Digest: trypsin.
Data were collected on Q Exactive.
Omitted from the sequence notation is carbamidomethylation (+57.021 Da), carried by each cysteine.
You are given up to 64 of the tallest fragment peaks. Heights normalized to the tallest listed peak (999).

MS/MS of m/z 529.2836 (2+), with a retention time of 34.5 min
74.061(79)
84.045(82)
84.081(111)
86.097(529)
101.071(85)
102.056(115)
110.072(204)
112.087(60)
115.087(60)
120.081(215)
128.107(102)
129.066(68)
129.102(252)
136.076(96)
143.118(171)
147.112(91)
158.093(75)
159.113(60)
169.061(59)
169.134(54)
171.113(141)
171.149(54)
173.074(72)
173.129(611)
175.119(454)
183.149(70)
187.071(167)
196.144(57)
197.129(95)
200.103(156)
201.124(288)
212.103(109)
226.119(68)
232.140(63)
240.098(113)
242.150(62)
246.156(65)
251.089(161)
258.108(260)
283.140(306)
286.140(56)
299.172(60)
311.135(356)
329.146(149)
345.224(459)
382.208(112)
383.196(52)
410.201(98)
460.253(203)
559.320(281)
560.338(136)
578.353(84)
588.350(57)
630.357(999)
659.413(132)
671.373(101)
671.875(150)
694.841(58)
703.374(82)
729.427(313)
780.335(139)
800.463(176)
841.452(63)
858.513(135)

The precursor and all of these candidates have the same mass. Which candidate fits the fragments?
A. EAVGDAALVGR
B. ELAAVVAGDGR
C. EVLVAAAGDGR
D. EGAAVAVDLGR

Candidate D. How many b and y ions does each candidate match? 2 for A, 2 for B, 2 for C and 11 for D.

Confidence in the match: secure, 99%
Interpreted peaks: 84.045 [immonium E-H2O], 86.097 [immonium L/I], 101.071 [internal GA-CO], 102.056 [a1], 112.087 [immonium R-NH3], 129.066 [internal GA], 143.118 [internal AV-CO], 158.093 [y1-NH3], 169.061 [b2-H2O], 171.113 [internal AV], 175.119 [y1], 187.071 [b2], 200.103 [internal GAA], 232.140 [y2], 240.098 [b3-H2O], 242.150 [internal AAV], 258.108 [b3], 286.140 [internal AVD], 299.172 [internal GAAV], 311.135 [b4-H2O], 329.146 [b4], 345.224 [y3], 410.201 [b5-H2O], 460.253 [y4], 559.320 [y5], 630.357 [y6], 729.427 [y7], 800.463 [y8]